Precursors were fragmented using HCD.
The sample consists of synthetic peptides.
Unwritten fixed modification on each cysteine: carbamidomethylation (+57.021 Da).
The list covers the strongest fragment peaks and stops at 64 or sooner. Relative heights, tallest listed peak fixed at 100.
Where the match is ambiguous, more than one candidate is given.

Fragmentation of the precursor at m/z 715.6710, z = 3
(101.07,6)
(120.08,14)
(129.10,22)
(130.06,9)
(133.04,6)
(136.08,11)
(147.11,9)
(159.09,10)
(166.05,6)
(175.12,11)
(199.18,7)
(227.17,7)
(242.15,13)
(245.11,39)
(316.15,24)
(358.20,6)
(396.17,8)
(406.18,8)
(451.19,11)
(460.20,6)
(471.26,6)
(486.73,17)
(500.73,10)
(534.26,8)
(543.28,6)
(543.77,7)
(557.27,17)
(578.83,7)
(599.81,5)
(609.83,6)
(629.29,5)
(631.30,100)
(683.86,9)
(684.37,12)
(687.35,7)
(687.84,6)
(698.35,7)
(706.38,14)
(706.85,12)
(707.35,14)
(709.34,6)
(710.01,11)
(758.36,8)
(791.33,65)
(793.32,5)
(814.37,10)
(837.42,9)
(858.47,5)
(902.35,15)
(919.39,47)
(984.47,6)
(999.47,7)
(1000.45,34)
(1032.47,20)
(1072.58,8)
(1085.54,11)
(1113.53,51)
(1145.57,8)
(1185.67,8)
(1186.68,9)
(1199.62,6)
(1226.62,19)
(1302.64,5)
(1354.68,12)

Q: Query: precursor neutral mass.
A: It is 2143.991 Da, since (m/z − 1.00728) × 3 gives that value.

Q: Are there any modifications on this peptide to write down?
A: No, there is none to report.

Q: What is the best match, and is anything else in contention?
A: DDELRQGWLLQCPQCAR
Conf.: high, 99%

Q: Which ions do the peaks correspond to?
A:
* 631.30 = y5+
* 791.33 = y6+
* 1113.53 = b9+
* 919.39 = y7+
* 1000.45 = b8+
* 316.15 = y5++
* 1032.47 = y8+
* 1226.62 = b10+
* 557.27 = b9++
* 902.35 = y7-NH3+
* 242.15 = internal LQ
* 1354.68 = b11+
* 175.12 = y1+
* 1085.54 = a9+
* 159.09 = imm W
* 814.37 = b7+
* 500.73 = b8++
* 406.18 = y3+
* 396.17 = y6++
* 1145.57 = y9+
* 227.17 = internal LL
* 199.18 = internal LL-CO
* 460.20 = y7++
* 101.07 = imm Q
* 133.04 = imm C(cam)
* 629.29 = b5+

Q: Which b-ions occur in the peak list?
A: b5, b7, b8, b9, b10 and b11.

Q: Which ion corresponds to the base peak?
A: m/z 631.30 represents y5+, namely the last 5 residues (PQCAR), charge 1+.